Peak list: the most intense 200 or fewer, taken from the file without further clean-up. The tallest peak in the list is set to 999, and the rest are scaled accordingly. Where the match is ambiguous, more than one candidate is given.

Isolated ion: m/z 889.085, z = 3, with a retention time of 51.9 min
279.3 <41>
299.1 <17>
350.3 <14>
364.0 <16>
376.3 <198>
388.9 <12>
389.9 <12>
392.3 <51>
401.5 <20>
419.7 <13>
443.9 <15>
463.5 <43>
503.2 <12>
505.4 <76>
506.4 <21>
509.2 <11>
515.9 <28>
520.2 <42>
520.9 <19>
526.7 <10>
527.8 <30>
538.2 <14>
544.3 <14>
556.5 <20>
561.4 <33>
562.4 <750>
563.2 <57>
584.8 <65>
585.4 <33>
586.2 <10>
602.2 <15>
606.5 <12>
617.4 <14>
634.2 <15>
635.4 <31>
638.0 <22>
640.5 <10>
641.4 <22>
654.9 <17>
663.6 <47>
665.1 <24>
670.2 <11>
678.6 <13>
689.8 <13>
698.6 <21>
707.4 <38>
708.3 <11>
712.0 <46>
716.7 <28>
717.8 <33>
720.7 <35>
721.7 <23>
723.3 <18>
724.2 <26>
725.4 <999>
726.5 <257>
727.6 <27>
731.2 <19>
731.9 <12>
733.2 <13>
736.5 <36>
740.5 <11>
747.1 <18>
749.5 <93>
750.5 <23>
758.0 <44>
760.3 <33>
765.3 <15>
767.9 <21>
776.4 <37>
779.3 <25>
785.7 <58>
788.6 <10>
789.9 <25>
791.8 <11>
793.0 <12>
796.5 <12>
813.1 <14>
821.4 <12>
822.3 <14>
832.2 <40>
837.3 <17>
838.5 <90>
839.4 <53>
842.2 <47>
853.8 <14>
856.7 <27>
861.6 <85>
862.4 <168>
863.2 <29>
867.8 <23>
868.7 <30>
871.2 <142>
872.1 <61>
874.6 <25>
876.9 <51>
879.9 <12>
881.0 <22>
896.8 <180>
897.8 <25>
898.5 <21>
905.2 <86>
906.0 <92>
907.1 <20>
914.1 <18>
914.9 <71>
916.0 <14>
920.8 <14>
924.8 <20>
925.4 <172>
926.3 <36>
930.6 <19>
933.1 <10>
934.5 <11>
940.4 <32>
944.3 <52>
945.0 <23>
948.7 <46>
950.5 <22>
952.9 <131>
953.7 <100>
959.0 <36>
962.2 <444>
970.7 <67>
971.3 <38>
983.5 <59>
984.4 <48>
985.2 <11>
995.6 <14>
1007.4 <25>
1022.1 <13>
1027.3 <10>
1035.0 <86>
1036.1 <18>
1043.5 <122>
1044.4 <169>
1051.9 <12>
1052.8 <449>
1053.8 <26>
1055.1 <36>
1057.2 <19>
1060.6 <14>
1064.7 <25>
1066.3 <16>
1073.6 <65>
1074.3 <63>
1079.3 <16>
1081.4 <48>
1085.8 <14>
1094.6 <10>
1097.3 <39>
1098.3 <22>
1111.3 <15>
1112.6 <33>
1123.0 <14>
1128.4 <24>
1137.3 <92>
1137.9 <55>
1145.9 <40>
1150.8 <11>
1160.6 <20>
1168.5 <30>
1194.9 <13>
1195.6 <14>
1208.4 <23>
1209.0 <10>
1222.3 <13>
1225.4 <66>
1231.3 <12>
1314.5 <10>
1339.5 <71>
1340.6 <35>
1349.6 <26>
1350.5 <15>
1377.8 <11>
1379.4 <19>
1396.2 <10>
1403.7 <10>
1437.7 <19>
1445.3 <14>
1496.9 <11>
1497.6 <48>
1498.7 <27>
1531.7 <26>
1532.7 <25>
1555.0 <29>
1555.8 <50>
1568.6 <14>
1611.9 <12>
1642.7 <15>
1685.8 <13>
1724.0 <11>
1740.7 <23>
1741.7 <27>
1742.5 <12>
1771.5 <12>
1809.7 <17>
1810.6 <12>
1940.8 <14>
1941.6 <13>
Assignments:
279.3: b2
376.3: y1
392.3: b3
505.4: y2
506.4: y2 M+1
520.2: b4
562.4: y3
563.2: y3 M+1
707.4: y4-H2O
708.3: y4-H2O M+1
725.4: y4
726.5: y4 M+1
749.5: b14++ or b7
838.5: y5
839.4: y5 M+1
842.2: y14++
871.2: b17++
925.4: y6
926.3: y6 M+1
959.0: y16++
962.2: b19-H2O++
983.5: b9
1043.5: b20-H2O++
1052.8: b20++
1073.6: y19++
1168.5: y9
1339.5: b12
1340.6: b12 M+1
1497.6: b14
1498.7: b14 M+1
1740.7: b17
1741.7: b17 M+1
Candidate: FMIQGGDFSNQNGTGGESIYGEK[TMT6plex] (confidence 0.99)
Modified residues: a TMT 6/10/11-plex tag on K23 | Formula: C112[13C]4H174N29[15N]O40S | Explained intensity: 49% | Cleavages seen: 13 of 22 | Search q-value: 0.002 | Stretches of unproven order: F1-M2, G5-D7, F8-S9, N10-N12, G13-T14, G15-E17

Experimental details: Species listed for the study: Homo sapiens and Mus musculus. Sample conditions: material: sorted blood reticulocytes; method: TMT multiplexed, SPS-MS3 with FAIMS; fraction: BPRP fraction 12. Digested with trypsin. Fragmented by CID. Low-resolution MS/MS; allow 0.5 m/z on fragment masses.